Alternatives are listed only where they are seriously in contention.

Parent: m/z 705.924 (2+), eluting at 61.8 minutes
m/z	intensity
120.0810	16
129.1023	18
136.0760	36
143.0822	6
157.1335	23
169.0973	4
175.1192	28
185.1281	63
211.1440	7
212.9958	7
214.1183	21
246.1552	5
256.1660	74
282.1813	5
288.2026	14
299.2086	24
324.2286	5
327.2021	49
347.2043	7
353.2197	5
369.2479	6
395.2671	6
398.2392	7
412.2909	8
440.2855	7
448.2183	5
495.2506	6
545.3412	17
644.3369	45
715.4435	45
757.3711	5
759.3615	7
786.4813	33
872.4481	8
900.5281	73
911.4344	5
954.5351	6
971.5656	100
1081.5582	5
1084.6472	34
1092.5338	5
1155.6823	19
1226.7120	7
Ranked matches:
#1 LAAALANAGIVVTAR (confidence 95%)
#2 LAAALANAGLVVTAR (confidence 5%)
Mass alone cannot separate the I and L versions.
Modified residues: none
Molecular formula: C62H111N19O18
Residues whose order the peaks leave open: L1-A2, G9-I10
Identified fragments under the best match:
120.0810	16	?
129.1023	18	?
136.0760	36	?
143.0822	6	internal AA
157.1335	23	a2
169.0973	4	?
175.1192	28	y1
185.1281	63	b2
211.1440	7	?
212.9958	7	?
214.1183	21	internal AAA
246.1552	5	y2
256.1660	74	b3
282.1813	5	?
288.2026	14	?
299.2086	24	a4
324.2286	5	?
327.2021	49	b4
347.2043	7	y3
353.2197	5	?
369.2479	6	internal GIVV
395.2671	6	?
398.2392	7	?
412.2909	8	a5
440.2855	7	b5
448.2183	5	?
495.2506	6	?
545.3412	17	y5
644.3369	45	?
715.4435	45	y7
757.3711	5	?
759.3615	7	?
786.4813	33	y8
872.4481	8	?
900.5281	73	y9
911.4344	5	?
954.5351	6	y10-NH3
971.5656	100	y10
1081.5582	5	?
1084.6472	34	y11
1092.5338	5	?
1155.6823	19	y12
1226.7120	7	y13

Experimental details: The origin of the sample is Microbacterium sp. Conditions of this sample: strain: HG3. Digestion protease: trypsin. The data come from Q Exactive HF.